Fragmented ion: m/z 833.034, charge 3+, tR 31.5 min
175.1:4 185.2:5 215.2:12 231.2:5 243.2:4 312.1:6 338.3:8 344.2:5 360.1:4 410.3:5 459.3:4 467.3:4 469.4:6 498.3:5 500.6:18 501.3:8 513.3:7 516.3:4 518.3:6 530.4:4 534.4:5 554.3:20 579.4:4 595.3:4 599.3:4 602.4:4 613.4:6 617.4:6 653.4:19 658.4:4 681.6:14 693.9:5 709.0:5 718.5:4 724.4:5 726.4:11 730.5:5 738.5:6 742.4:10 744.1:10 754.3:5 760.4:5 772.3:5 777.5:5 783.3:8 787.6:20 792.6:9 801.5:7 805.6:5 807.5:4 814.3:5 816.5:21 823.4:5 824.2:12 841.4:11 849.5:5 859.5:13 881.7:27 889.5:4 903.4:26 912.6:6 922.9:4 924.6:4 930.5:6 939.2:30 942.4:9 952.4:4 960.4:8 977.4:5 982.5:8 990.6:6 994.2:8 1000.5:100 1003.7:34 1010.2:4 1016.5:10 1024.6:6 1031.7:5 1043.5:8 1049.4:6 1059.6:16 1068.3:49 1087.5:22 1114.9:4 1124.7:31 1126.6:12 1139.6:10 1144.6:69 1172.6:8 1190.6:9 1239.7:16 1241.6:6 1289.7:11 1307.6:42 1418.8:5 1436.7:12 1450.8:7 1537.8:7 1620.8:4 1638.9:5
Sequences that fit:
1) ELSADDEVTTEYGSPSYVSEYR (99%)
PTMs: none; Formula: C107H157N25O44; Calculated monoisotopic mass: 2496.0816 Da; Explained intensity: 44%; Bonds covered: 17 of 21; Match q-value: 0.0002; Measured neutral mass: 2496.080 Da; Order not shown by the fragments: E1-L2, S3-D5, D6-E7
Assignments: 175.1 y1+, 215.2 a2+, 243.2 b2+, 338.3 y2+, 467.3 y3+, 498.3 b5-H2O+, 516.3 b5+, 554.3 y4+, 653.4 y5+, 742.4 b7-H2O+, 760.4 b7+, 816.5 y6+, 841.4 b8-H2O+ or b16++, 859.5 b8+, 903.4 y7+, 942.4 b9-H2O+, 960.4 b9+, 1000.5 y8+, 1043.5 b10-H2O+, 1087.5 y9+, 1126.6 y10-H2O+, 1144.6 y10+, 1172.6 b11-H2O+, 1190.6 b11+, 1307.6 y11+, 1436.7 y12+, 1537.8 y13+, 1620.8 y14-H2O+, 1638.9 y14+

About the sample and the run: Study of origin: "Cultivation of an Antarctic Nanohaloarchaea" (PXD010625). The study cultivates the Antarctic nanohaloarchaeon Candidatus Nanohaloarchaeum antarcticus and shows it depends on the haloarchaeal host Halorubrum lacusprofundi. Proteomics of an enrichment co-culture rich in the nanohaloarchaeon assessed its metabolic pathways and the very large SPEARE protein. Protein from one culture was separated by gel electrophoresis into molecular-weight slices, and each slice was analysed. The sample: run type: fraction series; organism: Candidatus Nanohaloarchaeum antarcticus with Halorubrum lacusprofundi (enrichment co-culture); material: cells (whole cell protein extract); extract: SDS-PAGE gel slice, in-gel trypsin digest; fraction: gel slice 52-95 kDa. Proteins were digested with trypsin. Instrument used: Orbitrap Fusion Lumos. The fragment scans are low resolution (about ±0.5 m/z).